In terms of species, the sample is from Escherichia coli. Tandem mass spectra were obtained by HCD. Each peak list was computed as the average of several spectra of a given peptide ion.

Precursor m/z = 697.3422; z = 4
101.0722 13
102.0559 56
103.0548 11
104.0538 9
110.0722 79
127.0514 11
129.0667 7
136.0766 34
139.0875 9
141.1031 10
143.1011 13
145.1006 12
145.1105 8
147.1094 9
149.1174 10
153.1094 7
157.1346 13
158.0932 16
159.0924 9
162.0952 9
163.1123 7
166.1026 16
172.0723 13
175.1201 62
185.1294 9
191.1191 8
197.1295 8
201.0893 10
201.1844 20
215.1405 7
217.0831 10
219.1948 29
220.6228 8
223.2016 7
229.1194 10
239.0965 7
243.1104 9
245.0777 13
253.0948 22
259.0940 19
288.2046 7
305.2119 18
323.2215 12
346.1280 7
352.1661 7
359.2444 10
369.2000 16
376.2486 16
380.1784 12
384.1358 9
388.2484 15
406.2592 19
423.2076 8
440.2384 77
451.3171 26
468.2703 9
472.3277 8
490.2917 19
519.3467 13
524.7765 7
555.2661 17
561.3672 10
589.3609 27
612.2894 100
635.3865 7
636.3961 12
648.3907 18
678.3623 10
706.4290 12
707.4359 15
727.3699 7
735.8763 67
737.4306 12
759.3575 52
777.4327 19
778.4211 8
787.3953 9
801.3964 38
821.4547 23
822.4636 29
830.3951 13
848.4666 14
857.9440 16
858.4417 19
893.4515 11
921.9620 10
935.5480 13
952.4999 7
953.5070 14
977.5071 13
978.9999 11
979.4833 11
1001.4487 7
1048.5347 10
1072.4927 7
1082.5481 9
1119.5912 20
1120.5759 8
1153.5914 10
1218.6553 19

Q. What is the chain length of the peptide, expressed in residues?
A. 24 residues.

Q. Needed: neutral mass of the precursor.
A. Subtract 1.00728 from the m/z and multiply the result by 4: 2785.340 Da.

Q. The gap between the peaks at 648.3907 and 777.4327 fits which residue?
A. A gap of 129.0420 fits glutamate (E), residue mass 129.0426.

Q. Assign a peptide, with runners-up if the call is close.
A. (itraq8)-TLEEAEAAVHDMLAGNAFGDAGHR
Probability: 0.99

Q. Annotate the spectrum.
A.
175.1201: y1
369.2000: y3
440.2384: y4
220.6228: y4++
555.2661: y5
612.2894: y6
759.3575: y7
380.1784: y7++
830.3951: y8
1001.4487: y10
1072.4927: y11
406.2592: b1
519.3467: b2
648.3907: b3
777.4327: b4
848.4666: b5
977.5071: b6
1048.5347: b7
1119.5912: b8
1218.6553: b9
678.3623: b10++
735.8763: b11++
801.3964: b12++
857.9440: b13++
893.4515: b14++
921.9620: b15++
978.9999: b16++
158.0932: y1-NH3
423.2076: y4-NH3
101.0722: internal AG-CO
129.0667: internal AG
157.1346: internal LA-CO
172.0723: internal GN
185.1294: internal LA
201.0893: internal EA
243.1104: internal AGN
253.0948: internal HD
259.0940: internal EE
352.1661: internal VHD
384.1358: internal HDM
102.0559: imm E
104.0538: imm M
110.0722: imm H
305.2119: tag ion
858.4417: b13++ M+1
1120.5759: b8 M+1

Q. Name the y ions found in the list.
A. y1, y3, y4, y5, y6, y7, y8, y10 and y11.

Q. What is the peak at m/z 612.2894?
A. The ion at m/z 612.2894 is y6, corresponding to the last 6 residues (GDAGHR), charge 1+.

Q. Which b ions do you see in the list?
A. b1, b2, b3, b4, b5, b6, b7, b8, b9, b10, b11, b12, b13, b14, b15 and b16.